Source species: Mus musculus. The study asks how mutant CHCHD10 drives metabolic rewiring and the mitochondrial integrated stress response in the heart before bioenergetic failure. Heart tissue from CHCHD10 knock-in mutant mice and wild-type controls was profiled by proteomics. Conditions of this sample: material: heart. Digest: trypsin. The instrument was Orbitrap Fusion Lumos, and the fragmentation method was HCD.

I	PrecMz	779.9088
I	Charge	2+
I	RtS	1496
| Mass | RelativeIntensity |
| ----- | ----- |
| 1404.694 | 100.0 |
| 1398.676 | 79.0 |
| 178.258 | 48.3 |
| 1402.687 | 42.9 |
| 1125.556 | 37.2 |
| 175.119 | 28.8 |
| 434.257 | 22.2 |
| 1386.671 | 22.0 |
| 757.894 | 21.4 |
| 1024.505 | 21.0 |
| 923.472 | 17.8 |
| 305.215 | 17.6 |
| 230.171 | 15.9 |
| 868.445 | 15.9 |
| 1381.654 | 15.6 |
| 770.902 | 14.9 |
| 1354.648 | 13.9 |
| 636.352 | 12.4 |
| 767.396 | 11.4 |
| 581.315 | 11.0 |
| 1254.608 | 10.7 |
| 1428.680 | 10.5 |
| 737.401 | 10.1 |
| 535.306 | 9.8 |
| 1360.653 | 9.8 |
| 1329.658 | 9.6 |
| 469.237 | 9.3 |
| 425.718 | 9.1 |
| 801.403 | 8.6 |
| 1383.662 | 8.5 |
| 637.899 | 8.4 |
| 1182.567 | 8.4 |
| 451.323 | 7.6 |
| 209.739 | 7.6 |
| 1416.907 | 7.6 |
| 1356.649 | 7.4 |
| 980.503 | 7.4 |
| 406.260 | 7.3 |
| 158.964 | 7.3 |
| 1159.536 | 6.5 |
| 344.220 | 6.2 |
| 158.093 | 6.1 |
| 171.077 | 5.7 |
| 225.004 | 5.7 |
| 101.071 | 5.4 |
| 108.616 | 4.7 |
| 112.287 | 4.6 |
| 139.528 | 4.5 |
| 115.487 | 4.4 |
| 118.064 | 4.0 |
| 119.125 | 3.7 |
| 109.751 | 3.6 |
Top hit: (tmtpro)-ETTMTSSTQIR
Estimated probability: 99%
PTMs: a TMTpro tag on the N-terminus
Elemental formula: C57[13C]7H112N16[15N]2O24S
Monoisotopic mass: 1557.7993 Da
Error: +2.4 ppm
Matched intensity: 28%
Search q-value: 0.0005
Protein match: Titin (Ttn, A2ASS6)
Measured neutral mass: 1557.803 Da
Order not shown by the fragments: S6-I10
Annotated peaks: 101.07 is immonium Q | 158.09 is y1-17 | 175.12 is y1 | 305.22 is whole tag | 406.26 is a1 | 434.26 is b1 | 535.31 is b2 | 636.35 is b3 | 767.40 is b4 | 770.90 is precursor-18^2+ | 868.45 is b5 | 923.47 is y8 | 1024.51 is y9 | 1125.56 is y10